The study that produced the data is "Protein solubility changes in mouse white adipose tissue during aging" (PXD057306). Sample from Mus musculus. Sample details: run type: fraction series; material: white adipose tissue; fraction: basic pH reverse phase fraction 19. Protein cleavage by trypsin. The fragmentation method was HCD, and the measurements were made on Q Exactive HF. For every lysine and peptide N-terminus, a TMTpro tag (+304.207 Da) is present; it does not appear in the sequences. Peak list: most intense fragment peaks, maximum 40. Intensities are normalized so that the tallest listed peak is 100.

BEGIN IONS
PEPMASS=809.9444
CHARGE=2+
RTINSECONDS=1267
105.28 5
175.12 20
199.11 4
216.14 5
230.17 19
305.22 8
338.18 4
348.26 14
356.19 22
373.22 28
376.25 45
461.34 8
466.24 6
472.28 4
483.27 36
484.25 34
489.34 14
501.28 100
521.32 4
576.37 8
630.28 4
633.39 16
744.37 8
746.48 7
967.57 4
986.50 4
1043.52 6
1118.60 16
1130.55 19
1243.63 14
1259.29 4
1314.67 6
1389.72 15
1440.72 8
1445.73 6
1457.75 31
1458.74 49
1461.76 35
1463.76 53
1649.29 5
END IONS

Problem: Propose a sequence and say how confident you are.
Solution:
* AISGLEQDQPTR 99%

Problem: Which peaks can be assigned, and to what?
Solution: y1 = 175.12; internal-PT = 199.11; tag ion = 305.22; a1 = 348.26; y3-NH3 = 356.19; y3 = 373.22; b1 = 376.25; a2 = 461.34; y4-H2O = 483.27; y4-NH3 = 484.25; b2 = 489.34; y4 = 501.28; b3 = 576.37; b4 = 633.39; y6 = 744.37; b5 = 746.48; y8 = 986.50; y9 = 1043.52; b8 = 1118.60; y10 = 1130.55; y11 = 1243.63

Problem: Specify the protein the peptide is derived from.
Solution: Zinc finger protein ZPR1 (Zpr1, Q62384), residues 153 to 164.

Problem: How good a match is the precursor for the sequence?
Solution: That is an error of +5.9 ppm, since the calculated m/z is 809.9396.

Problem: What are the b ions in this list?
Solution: b1, b2, b3, b4, b5 and b8.